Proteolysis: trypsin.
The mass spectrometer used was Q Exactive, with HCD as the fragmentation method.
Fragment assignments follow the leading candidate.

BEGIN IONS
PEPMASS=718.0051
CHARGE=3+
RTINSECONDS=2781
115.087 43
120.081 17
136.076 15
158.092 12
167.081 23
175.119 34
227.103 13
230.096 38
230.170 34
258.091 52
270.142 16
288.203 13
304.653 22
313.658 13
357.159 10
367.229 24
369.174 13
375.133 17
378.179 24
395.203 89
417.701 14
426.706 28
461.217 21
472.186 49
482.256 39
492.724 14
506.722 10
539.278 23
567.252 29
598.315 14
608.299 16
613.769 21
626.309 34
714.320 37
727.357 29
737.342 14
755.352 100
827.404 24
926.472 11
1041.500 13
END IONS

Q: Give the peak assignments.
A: 175.119 is y1, 395.203 is y3, 567.252 is y5, 714.320 is y6, 827.404 is y7, 926.472 is y8, 1041.500 is y9, 367.229 is b1, 482.256 is b2, 539.278 is b3, 270.142 is b3^2, 626.309 is b4, 313.658 is b4^2, 755.352 is b5, 378.179 is b5^2, 426.706 is b6^2, 506.722 is b7^2, 613.769 is b9^2, 158.092 is y1-17, 608.299 is b4-18, 304.653 is b4-18^2, 737.342 is b5-18, 369.174 is b5-18^2, 417.701 is b6-18^2, 598.315 is a4, 727.357 is a5, 227.103 is int EP, 230.096 is int PC[+57.0215]-28, 258.091 is int PC[+57.0215], 357.159 is int PC[+57.0215]V, 375.133 is int C[+57.0215]VD, 472.186 is int PC[+57.0215]VD, 120.081 is imm F, 136.076 is imm Y, 230.170 is whole tag

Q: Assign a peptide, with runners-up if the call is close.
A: {"[+229.1629]-HDGSEPC[+57.0215]VDVLFGDGYR": "almost certain, 99%"}

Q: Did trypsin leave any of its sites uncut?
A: No missed cleavages.

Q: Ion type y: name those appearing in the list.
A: y1, y3, y5, y6, y7, y8 and y9.

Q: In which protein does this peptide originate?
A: Large ribosomal subunit protein mL53 (Mrpl53, Q9D1H8), residues 57 to 73.